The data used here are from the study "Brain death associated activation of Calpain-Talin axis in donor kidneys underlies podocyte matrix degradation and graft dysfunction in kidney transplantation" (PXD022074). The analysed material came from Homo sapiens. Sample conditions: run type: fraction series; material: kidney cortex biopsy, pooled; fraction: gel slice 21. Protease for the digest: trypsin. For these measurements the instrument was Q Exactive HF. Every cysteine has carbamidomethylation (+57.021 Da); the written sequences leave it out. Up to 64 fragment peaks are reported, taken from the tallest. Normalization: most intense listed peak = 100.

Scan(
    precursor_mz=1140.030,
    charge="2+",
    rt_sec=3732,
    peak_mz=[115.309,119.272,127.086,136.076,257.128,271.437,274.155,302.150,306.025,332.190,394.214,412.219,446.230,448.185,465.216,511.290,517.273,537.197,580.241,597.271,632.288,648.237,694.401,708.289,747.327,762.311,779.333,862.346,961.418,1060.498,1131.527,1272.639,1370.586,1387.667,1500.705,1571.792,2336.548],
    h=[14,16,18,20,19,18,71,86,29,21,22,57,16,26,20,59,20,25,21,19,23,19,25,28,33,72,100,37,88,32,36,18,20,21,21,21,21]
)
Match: (+26.02)-QFYDQALQQAVVDDDANNAK
Certainty: 90%
Not ruled out: -
Monoisotopic mass: 2278.0502 Da; Source protein: CD81 antigen (CD81, P60033); Protein's organism: Homo sapiens; Precursor neutral mass: 2278.045 Da
Peak labels:
- y3, 332.190
- y4, 446.230
- y5, 517.273
- y6, 632.288
- y7, 747.327
- y8, 862.346
- y9, 961.418
- y10, 1060.498
- y11, 1131.527
- y13, 1387.667
- y14, 1500.705
- y15, 1571.792
- b2, 302.150
- b3, 465.216
- b4, 580.241
- b5, 708.289
- b6, 779.333
- b3-NH3, 448.185
- b6-NH3, 762.311
- a1, 127.086
- a2, 274.155
- Imm-Y, 136.076